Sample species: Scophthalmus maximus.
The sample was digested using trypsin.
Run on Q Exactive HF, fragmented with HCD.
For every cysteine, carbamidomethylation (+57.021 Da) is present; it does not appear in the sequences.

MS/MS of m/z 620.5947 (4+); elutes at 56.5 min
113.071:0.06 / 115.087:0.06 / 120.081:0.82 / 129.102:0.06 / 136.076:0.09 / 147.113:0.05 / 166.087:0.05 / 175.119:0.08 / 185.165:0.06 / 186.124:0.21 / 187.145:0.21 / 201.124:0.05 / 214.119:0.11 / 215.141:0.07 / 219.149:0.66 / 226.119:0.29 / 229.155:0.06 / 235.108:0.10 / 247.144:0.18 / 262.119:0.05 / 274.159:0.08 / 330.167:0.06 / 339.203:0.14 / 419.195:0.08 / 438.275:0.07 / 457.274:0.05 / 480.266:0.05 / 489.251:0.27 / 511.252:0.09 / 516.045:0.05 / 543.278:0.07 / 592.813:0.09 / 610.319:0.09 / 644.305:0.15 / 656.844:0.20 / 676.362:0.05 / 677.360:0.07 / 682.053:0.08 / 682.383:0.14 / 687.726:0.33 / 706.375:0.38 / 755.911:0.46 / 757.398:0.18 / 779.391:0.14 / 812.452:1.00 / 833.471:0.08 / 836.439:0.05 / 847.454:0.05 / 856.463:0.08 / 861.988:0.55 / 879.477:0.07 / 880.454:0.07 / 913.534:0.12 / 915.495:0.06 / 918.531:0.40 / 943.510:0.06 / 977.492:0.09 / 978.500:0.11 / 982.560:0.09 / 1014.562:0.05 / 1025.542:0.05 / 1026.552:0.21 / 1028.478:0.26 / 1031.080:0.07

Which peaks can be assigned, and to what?
120.081: immonium F
136.076: immonium Y
175.119: y1
219.149: a2
226.119: internal-PQ
247.144: b2
339.203: internal-PQL
419.195: b4
438.275: internal-PQLV
543.278: y8(2+)
592.813: y9(2+)
644.305: b6
656.844: y10(2+)
677.360: y5
687.726: y17(3+)
706.375: y11(2+)
755.911: y12(2+)
757.398: b7
812.452: y13(2+)
833.471: y6
856.463: b8
861.988: y14(2+)
918.531: y15(2+)
982.560: y16(2+)
1031.080: y17(2+)

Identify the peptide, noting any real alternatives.
* FVGDPQLVLVVQVHDRPEYLR, 99%

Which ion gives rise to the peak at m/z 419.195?
m/z 419.195 is identified as b4, representing the first 4 residues (FVGD), charge 1+.

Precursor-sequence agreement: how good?
The error is +4.6 ppm relative to the theoretical m/z of 620.5919.

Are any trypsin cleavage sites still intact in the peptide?
No missed sites.